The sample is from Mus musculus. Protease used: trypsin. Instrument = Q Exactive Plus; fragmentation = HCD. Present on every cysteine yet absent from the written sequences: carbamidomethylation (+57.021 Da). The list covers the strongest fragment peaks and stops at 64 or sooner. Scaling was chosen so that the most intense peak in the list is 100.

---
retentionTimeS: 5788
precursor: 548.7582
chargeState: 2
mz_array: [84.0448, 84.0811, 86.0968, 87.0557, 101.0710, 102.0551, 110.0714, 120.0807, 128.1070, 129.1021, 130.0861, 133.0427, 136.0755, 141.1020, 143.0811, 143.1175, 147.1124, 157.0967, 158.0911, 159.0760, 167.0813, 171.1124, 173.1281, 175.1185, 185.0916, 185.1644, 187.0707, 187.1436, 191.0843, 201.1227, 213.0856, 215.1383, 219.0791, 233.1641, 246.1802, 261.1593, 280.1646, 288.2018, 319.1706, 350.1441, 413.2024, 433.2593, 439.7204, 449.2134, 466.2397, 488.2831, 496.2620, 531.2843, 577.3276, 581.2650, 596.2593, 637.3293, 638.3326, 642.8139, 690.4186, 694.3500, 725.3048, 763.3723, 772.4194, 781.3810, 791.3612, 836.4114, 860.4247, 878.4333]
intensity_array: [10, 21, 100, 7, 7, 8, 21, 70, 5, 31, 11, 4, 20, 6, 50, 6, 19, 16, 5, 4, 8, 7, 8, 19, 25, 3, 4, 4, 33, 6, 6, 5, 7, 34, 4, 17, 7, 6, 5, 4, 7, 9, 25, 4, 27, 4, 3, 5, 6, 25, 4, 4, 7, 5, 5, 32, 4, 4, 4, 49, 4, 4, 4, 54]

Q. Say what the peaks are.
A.
* 175.12 = y1
* 319.17 = y3
* 466.24 = y4
* 581.27 = y5
* 694.35 = y6
* 781.38 = y7
* 878.43 = y8
* 439.72 = y8^2
* 219.08 = b2
* 158.09 = y1-NH3
* 449.21 = y4-NH3
* 763.37 = y7-H2O
* 860.42 = y8-H2O
* 191.08 = a2
* 157.10 = PS-CO internal
* 167.08 = PS-H2O internal
* 173.13 = SL-CO internal
* 185.09 = PS internal
* 201.12 = SL internal
* 413.20 = PSLD internal
* 86.10 = immonium L/I
* 120.08 = immonium F

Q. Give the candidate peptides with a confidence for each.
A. SMPSLDFSGR 0.99